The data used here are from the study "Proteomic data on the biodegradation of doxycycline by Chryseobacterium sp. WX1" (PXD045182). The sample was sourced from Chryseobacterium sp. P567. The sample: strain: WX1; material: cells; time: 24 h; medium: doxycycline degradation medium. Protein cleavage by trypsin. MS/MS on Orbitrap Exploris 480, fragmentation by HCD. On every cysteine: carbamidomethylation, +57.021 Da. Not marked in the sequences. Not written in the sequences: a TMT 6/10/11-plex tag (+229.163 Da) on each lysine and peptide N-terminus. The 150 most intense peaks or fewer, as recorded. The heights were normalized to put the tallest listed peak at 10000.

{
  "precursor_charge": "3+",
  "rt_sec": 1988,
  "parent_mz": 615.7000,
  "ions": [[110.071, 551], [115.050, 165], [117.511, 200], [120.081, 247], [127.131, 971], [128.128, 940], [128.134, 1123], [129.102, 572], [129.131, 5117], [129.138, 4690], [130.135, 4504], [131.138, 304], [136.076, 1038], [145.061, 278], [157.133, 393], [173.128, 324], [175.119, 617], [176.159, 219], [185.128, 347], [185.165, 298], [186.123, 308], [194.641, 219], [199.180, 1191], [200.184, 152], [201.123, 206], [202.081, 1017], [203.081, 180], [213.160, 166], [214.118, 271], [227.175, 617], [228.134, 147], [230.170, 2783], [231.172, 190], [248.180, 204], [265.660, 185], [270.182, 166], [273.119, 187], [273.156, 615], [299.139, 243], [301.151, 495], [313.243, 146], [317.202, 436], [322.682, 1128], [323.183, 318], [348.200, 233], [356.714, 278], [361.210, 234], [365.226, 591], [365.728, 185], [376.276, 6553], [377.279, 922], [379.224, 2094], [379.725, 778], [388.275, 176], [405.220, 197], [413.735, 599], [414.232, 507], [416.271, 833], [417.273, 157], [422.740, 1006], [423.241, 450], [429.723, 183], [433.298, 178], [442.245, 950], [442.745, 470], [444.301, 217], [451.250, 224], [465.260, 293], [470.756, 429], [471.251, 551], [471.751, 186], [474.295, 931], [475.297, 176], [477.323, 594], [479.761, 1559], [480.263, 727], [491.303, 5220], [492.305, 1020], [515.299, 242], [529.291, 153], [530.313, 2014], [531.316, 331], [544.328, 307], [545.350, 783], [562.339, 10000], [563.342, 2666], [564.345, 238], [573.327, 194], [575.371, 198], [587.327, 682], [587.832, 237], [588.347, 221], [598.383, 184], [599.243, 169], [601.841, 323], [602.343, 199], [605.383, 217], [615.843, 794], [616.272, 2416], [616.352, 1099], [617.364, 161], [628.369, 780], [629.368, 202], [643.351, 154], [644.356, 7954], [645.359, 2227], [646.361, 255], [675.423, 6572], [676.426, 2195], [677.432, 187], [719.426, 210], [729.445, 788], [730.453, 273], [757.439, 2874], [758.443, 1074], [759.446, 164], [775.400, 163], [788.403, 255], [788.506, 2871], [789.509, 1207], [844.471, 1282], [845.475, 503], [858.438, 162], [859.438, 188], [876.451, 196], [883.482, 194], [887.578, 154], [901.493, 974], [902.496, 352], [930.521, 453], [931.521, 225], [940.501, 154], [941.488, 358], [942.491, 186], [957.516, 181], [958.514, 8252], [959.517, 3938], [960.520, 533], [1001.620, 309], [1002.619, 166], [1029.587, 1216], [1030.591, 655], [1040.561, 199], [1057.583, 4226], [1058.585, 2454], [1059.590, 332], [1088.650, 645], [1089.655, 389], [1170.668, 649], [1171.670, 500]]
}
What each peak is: [(376.276, "y1"), (491.303, "y2"), (562.339, "y3"), (675.423, "y4"), (788.506, "y5"), (887.578, "y6"), (1001.620, "y8"), (1088.650, "y9"), (317.202, "b1"), (416.271, "b2"), (530.313, "b3"), (644.356, "b4"), (757.439, "b5"), (844.471, "b6"), (901.493, "b7"), (958.514, "b8"), (1057.583, "b9"), (1170.668, "b10"), (544.328, "y3-H2O"), (883.482, "b7-H2O"), (940.501, "b8-H2O"), (941.488, "b8-NH3"), (1040.561, "b9-NH3"), (388.275, "a2"), (729.445, "a5"), (930.521, "a8"), (1029.587, "a9"), (115.050, "int. GG"), (145.061, "int. SG"), (157.133, "int. LA-CO"), (173.128, "int. IS-CO"), (185.128, "int. LA"), (185.165, "int. VI-CO"), (186.123, "int. VN-CO"), (199.180, "int. IL-CO"), (201.123, "int. IS"), (202.081, "int. SGG"), (213.160, "int. VI"), (214.118, "int. VN"), (227.175, "int. IL"), (228.134, "int. NI"), (270.182, "int. GVI"), (301.151, "int. SGGV"), (230.170, "whole tag"), (127.131, "reporter ion"), (128.128, "reporter ion"), (128.134, "reporter ion"), (129.131, "reporter ion"), (129.138, "reporter ion"), (130.135, "reporter ion"), (131.138, "reporter ion"), (200.184, "int. IL-CO isotope"), (231.172, "whole tag isotope"), (377.279, "y1 isotope"), (417.273, "b2 isotope"), (492.305, "y2 isotope"), (531.316, "b3 isotope"), (563.342, "y3 isotope"), (564.345, "y3 2nd isotope"), (645.359, "b4 isotope"), (646.361, "b4 2nd isotope"), (676.426, "y4 isotope"), (677.432, "y4 2nd isotope"), (730.453, "a5 isotope"), (758.443, "b5 isotope"), (759.446, "b5 2nd isotope"), (789.509, "y5 isotope"), (845.475, "b6 isotope"), (902.496, "b7 isotope"), (931.521, "a8 isotope"), (942.491, "b8-NH3 isotope"), (959.517, "b8 isotope"), (960.520, "b8 2nd isotope"), (1002.619, "y8 isotope"), (1030.591, "a9 isotope"), (1058.585, "b9 isotope"), (1059.590, "b9 2nd isotope"), (1089.655, "y9 isotope"), (1171.670, "b10 isotope")]
Interpretation: SVNNISGGVILADK
Confidence in the match: 0.99
Mods: only the fixed ones | Formula: C75[13C]8H143N19[15N]2O25 | Theoretical neutral mass: 1844.0773 Da | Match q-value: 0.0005 | Protein: Uncharacterized protein (EU348_10445, A0A411DMI5) | Measured neutral mass: 1844.078 Da | Stretches of unproven order: none